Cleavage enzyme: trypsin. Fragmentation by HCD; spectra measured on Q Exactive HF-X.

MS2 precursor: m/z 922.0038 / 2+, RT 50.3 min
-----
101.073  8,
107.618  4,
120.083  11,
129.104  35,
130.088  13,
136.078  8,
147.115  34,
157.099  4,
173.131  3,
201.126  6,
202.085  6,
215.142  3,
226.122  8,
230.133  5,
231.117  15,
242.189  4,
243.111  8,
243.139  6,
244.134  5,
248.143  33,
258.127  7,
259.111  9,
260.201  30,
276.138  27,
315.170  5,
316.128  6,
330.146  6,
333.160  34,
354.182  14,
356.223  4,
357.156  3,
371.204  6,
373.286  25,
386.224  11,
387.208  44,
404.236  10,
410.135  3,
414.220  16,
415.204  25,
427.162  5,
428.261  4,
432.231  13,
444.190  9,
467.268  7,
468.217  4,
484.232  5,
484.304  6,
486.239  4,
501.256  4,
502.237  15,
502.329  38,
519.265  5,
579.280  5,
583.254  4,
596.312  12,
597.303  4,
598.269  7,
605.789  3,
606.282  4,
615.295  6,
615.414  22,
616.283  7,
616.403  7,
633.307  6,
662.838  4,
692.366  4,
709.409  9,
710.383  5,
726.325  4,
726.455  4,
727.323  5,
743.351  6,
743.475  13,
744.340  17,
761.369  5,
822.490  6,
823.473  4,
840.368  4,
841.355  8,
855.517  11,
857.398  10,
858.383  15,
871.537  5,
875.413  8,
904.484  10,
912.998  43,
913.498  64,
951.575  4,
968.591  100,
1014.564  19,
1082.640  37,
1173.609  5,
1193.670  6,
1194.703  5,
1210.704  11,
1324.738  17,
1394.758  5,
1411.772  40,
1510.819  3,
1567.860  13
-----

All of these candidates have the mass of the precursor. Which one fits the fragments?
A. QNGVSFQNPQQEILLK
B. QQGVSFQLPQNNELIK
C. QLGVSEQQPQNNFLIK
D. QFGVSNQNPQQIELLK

QFGVSNQNPQQIELLK, candidate D.

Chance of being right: 0.99
Peak identities: [(101.073, "a1"), (120.083, "immonium F"), (129.104, "y1-H2O"), (130.088, "y1-NH3"), (147.115, "y1"), (157.099, "int(GV)"), (202.085, "int(SN)"), (215.142, "int(IE-CO)"), (226.122, "int(PQ)"), (242.189, "y2-H2O"), (243.111, "int(NQ)"), (243.139, "int(IE)"), (244.134, "int(GVS)"), (248.143, "a2"), (258.127, "b2-H2O"), (259.111, "b2-NH3"), (260.201, "y2"), (276.138, "b2"), (330.146, "int(SNQ)"), (333.160, "b3"), (354.182, "int(PQQ)"), (356.223, "int(IEL)"), (357.156, "int(NQN)"), (373.286, "y3"), (404.236, "a4"), (414.220, "b4-H2O"), (415.204, "b4-NH3"), (432.231, "b4"), (444.190, "int(SNQN)"), (467.268, "int(PQQI)"), (501.256, "b5-H2O"), (502.237, "b5-NH3"), (502.329, "y4"), (519.265, "b5"), (596.312, "int(PQQIE)"), (615.295, "b6-H2O"), (615.414, "y5"), (616.283, "b6-NH3"), (633.307, "b6"), (726.455, "y6-NH3"), (743.351, "b7-H2O"), (743.475, "y6"), (744.340, "b7-NH3"), (761.369, "b7"), (857.398, "b8-H2O"), (858.383, "b8-NH3"), (871.537, "y7"), (875.413, "b8"), (912.998, "precursor-H2O 2+"), (913.498, "precursor-H2O 2+ isotope"), (968.591, "y8"), (1082.640, "y9"), (1193.670, "y10-NH3"), (1210.704, "y10"), (1324.738, "y11"), (1394.758, "y12-NH3"), (1411.772, "y12"), (1567.860, "y14")]